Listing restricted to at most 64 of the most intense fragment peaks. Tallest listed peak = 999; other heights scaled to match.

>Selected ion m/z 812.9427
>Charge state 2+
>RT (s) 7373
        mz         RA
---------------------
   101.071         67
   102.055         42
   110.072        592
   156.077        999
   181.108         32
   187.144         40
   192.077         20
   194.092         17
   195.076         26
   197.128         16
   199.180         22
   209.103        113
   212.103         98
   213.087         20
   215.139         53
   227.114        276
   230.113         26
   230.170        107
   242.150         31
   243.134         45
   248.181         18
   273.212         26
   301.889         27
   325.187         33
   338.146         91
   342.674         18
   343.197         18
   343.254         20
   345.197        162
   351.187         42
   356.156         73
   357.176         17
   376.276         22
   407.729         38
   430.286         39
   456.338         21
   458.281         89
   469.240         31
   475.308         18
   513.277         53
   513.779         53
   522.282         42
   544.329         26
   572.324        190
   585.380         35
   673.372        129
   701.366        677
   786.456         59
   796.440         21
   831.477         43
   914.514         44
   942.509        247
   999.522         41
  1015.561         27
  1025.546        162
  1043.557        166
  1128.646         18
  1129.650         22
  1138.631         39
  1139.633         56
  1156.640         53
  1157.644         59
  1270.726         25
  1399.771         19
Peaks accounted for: imm. Q = 101.071; imm. E = 102.055; imm. H = 110.072; y_1 = 156.077; internal-TL-CO = 187.144; internal-TL-H2O = 197.128; y_2-H2O = 209.103; internal-QT-H2O = 212.103; internal-TL = 215.139; y_2 = 227.114; internal-QT = 230.113; cleaved tag = 230.170; internal-LQ = 242.150; internal-EL = 243.134; internal-LQT-H2O = 325.187; y_3-H2O = 338.146; internal-LQT = 343.197; b_1 = 345.197; y_3 = 356.156; internal-LNE = 357.176; a_2 = 430.286; b_2 = 458.281; y_4 = 469.240; a_3 = 544.329; b_3 = 572.324; a_4 = 673.372; b_4 = 701.366; b_5-H2O = 796.440; a_6 = 914.514; b_6 = 942.509; a_7 = 1015.561; b_7-H2O = 1025.546; b_7 = 1043.557; a_8 = 1128.646; a_8 isotope = 1129.650; b_8-H2O = 1138.631; b_8 = 1156.640; b_8 isotope = 1157.644
Proposed sequence: [TMT6plex]-DLNELQTLIEAH
Confidence in the match: almost certain
Mods: a TMT 6/10/11-plex tag on the N-terminus
Formula: C68[13C]4H118N17[15N]O24
Calculated mass: 1623.8671 Da
Intensity explained: 86%
Bonds covered: 10 of 11
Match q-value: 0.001
Protein's organism: Mus musculus
Termini: one end was not made by the enzyme
Residues the ladder does not order: L5-Q6

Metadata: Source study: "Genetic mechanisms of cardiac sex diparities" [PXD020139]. Species of origin: Mus musculus. Sample conditions: material: heart; mixed conditions: sexes and strains or genotypes in one TMT set; fraction: 3. Proteins were digested with trypsin. MS instrument: Q Exactive HF | fragmentation: HCD.